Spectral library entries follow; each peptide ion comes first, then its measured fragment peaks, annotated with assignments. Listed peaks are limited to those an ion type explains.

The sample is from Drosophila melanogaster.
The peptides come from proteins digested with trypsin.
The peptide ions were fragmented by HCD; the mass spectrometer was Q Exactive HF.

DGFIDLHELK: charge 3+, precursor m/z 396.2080
84.081,97 = imm K-NH3
86.097,763 = imm L/I
88.040,250 = a1
110.072,116 = imm H
120.081,999 = imm F
129.102,74 = y1-H2O
130.086,87 = y1-NH3
145.061,181 = a2
147.113,134 = y1
173.056,104 = b2
201.123,145 = int ID-CO
229.118,86 = int ID
260.197,113 = y2
263.655,54 = y4++
267.109,107 = int HE
320.195,60 = y5++
366.176,70 = int DLH
371.227,71 = y3-H2O
377.709,135 = y6++
380.193,105 = int LHE
389.240,76 = y3
495.220,228 = int DLHE
526.300,238 = y4
639.381,225 = y5
754.410,509 = y6
867.490,49 = y7
Certainty: 99%